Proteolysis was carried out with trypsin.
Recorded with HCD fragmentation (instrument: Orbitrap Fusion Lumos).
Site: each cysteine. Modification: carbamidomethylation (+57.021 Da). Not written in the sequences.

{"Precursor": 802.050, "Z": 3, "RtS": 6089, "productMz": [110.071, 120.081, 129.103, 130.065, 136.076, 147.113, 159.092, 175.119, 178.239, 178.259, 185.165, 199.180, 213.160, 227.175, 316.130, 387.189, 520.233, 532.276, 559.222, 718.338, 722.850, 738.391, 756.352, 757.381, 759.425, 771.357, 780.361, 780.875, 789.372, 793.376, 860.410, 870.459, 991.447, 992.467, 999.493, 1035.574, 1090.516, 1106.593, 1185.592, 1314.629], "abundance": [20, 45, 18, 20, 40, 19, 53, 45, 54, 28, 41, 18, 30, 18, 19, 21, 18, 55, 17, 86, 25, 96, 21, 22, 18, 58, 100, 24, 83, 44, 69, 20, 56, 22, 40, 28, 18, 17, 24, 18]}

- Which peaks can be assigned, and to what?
  y1 at 147.11, y5 at 532.28, y7 at 718.34, y8 at 789.37, y9 at 860.41, y10 at 991.45, y11 at 1090.52, b2 at 213.16, b8 at 757.38, b9 at 870.46, b10 at 999.49, b11 at 1185.59, b12 at 1314.63, y1-H2O at 129.10, y3-NH3 at 387.19, y8-H2O at 771.36, a2 at 185.17, internal-EW at 316.13, Imm-W at 159.09

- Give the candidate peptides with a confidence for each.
    VLEASGAELEWEVMAAGEGAQEK | 0.99

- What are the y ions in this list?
  y1, y5, y7, y8, y9, y10 and y11.